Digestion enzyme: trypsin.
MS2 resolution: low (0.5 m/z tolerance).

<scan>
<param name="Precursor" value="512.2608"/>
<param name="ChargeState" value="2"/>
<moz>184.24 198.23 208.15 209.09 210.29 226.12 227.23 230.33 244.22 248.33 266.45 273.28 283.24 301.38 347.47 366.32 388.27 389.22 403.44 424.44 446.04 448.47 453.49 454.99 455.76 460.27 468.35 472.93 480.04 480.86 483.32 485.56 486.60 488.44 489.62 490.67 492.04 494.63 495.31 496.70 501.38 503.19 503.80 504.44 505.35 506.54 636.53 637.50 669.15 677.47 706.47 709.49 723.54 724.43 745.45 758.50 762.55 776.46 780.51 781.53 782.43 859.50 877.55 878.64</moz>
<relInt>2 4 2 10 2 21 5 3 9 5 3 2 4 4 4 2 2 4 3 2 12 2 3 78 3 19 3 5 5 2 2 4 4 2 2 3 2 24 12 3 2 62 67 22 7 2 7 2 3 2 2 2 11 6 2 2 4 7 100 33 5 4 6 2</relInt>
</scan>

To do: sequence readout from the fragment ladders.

The neutral mass calculated from the precursor m/z 512.2608 and charge 2+ is 1022.507 Da.

Reading the y ions from the C-terminus, with water plus a proton (19.018) as the start:
y2 248.33: +229.31 = a gap consistent with D + N, or K/Q + T
y3 347.47: +99.14 = V
y4 448.47: +101.00 = T
y6 636.53: +188.06 = a gap consistent with G + M, or S + T
y7 723.54: +87.01 = S
y8 780.51: +56.97 = G
From the final y ion to the whole peptide (MH+): 243.00 = a gap consistent with D + K/Q, or E + N, or G + W, or R + S

b series read N-terminus first; origin at a proton (1.007):
b2 244.22: +243.21 = a gap consistent with D + K/Q, or E + N, or G + W, or R + S
b3 301.38: +57.16 = G
b4 388.27: +86.89 = S
b ion 677.47: +289.20 = a gap consistent with C + W
b ion 776.46: +98.99 = V
b ion 877.55: +101.09 = T
Between the last b ion and the whole peptide (MH+ - H2O): 127.95 = K/Q

The steps fix [243.21]GS[188.06]TVT(K/Q), where a mass stands for residues that they leave open.

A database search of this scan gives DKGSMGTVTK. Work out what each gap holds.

The gap of 243.21 is DK, calculated 243.122.
The gap of 188.06 is MG, calculated 188.062.
The peptide's calculated mass is 1022.507 Da.

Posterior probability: 99%
Explained peaks: 226.12 (b2-18), 230.33 (y2-18), 244.22 (b2), 248.33 (y2), 273.28 (a3), 283.24 (b3-18), 301.38 (b3), 347.47 (y3), 388.27 (b4), 446.04 (y9-18^2+), 448.47 (y4), 454.99 (y9^2+), 488.44 (y5-17), 501.38 (b5-18), 503.19 (precursor-18^2+), 636.53 (y6), 637.50 (y6 M+1), 677.47 (b7), 706.47 (y7-17), 723.54 (y7), 724.43 (y7 M+1), 758.50 (b8-18), 762.55 (y8-18), 776.46 (b8), 780.51 (y8), 781.53 (y8 M+1), 859.50 (b9-18), 877.55 (b9), 878.64 (b9 M+1)